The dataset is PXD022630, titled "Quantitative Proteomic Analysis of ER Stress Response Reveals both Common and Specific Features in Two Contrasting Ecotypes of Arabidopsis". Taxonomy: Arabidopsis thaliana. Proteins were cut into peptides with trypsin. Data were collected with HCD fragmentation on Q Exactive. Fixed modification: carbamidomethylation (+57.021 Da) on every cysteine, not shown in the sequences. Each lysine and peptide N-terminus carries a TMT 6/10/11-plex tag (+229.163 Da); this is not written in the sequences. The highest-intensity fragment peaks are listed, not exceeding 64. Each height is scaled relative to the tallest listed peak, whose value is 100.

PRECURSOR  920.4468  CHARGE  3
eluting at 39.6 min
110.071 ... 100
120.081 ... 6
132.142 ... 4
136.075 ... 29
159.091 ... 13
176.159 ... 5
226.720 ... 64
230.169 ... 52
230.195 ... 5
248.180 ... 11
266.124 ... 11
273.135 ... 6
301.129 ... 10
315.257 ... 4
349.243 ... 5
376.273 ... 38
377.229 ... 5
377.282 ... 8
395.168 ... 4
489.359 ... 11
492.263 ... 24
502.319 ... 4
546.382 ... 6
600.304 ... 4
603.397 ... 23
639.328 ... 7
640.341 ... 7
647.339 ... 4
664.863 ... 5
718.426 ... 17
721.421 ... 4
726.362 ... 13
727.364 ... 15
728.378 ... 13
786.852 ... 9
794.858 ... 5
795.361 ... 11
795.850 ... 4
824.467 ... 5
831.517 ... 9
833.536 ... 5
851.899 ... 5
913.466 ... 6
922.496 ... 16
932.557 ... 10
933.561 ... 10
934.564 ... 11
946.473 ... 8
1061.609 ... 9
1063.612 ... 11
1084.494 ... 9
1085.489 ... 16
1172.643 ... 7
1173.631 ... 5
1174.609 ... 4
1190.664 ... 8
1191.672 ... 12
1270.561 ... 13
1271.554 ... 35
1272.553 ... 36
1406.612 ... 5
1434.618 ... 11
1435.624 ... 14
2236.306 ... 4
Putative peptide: FDFSWGDADYHQETLDNLK
Conf.: almost certain, 99%
Modified residues: only the fixed ones | Theoretical neutral mass: 2758.3281 Da | Precursor error: -3.4 ppm | Order taken from the database: W5-D7, A8-D9, Y10-Q12
Fragment ions:
110.071 ... 100 immonium H
120.081 ... 6 immonium F
132.142 ... 4 ?
136.075 ... 29 immonium Y
159.091 ... 13 immonium W
176.159 ... 5 ?
226.720 ... 64 ?
230.169 ... 52 tag ion
230.195 ... 5 ?
248.180 ... 11 ?
266.124 ... 11 internal-HQ
273.135 ... 6 internal-YH-CO
301.129 ... 10 internal-YH
315.257 ... 4 ?
349.243 ... 5 a1
376.273 ... 38 y1
377.229 ... 5 b1
377.282 ... 8 y1 iso1
395.168 ... 4 internal-HQE
489.359 ... 11 y2
492.263 ... 24 b2
502.319 ... 4 ?
546.382 ... 6 ?
600.304 ... 4 ?
603.397 ... 23 y3
639.328 ... 7 b3
640.341 ... 7 ?
647.339 ... 4 ?
664.863 ... 5 ?
718.426 ... 17 y4
721.421 ... 4 ?
726.362 ... 13 b4
727.364 ... 15 ?
728.378 ... 13 ?
786.852 ... 9 ?
794.858 ... 5 ?
795.361 ... 11 ?
795.850 ... 4 ?
824.467 ... 5 ?
831.517 ... 9 y5
833.536 ... 5 ?
851.899 ... 5 ?
913.466 ... 6 ?
922.496 ... 16 ?
932.557 ... 10 y6
933.561 ... 10 y6 iso1
934.564 ... 11 y6 iso2
946.473 ... 8 ?
1061.609 ... 9 y7
1063.612 ... 11 ?
1084.494 ... 9 b7
1085.489 ... 16 ?
1172.643 ... 7 y8-NH3
1173.631 ... 5 y8-NH3 iso1
1174.609 ... 4 ?
1190.664 ... 8 ?
1191.672 ... 12 ?
1270.561 ... 13 b9
1271.554 ... 35 ?
1272.553 ... 36 ?
1406.612 ... 5 ?
1434.618 ... 11 ?
1435.624 ... 14 ?
2236.306 ... 4 ?